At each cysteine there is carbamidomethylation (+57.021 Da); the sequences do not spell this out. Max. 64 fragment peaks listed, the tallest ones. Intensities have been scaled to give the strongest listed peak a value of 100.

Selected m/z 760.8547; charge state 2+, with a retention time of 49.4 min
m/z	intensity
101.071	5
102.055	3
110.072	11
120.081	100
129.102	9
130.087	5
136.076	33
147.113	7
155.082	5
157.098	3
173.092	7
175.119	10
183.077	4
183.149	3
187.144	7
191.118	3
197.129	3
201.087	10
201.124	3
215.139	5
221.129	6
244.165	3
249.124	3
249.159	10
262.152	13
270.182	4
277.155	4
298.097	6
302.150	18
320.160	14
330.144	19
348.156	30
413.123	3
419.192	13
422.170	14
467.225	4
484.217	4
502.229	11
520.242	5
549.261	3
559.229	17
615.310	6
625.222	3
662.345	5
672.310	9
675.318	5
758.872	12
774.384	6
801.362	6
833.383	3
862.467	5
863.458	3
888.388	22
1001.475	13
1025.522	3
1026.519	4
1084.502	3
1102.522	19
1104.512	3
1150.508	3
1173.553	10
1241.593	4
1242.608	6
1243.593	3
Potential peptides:
1) [+42.0106]-GTFATLSELHCDK (confident)
Elemental formula: C65H101N17O23S | Calculated mass: 1519.6977 Da | Precursor error: -1.9 ppm | Bonds covered: 10 of 12 | Protein: Hemoglobin subunit beta (HBB, P68871) | Protein positions: 84-96 | Species: Homo sapiens | Observed mass: 1519.695 Da | Order taken from the database: G1-T2, C11-D12
Ions assigned:
imm F 120.08
b3 348.16
y7 888.39
b3-18 330.14
y9 1102.52
y4 559.23
y3 422.17
a3 320.16
y8 1001.48
b4 419.19
b5-18 502.23
imm H 110.07
b2 201.09
y10 1173.55
y1-18 129.10
y5 672.31
y1 147.11
internal-TL-28 187.14
a2 173.09
internal-HC 298.10
b6-18 615.31
y6 801.36
internal-TF-28 221.13
b5 520.24
y1-17 130.09
internal-TL 215.14
internal-SELH 467.23
b2-18 183.08
internal-HCD 413.12
internal-TL-18 197.13
internal-LS 201.12
internal-TF 249.12
imm E 102.06
y9-18 1084.50

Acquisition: Origin (species): Homo sapiens. Conditions of this sample: run type: fraction series; material: post-mortem brain tissue; clinical group: dementia; fraction: ERLIC fraction 06. The digestion used trypsin. The method of fragmentation was HCD.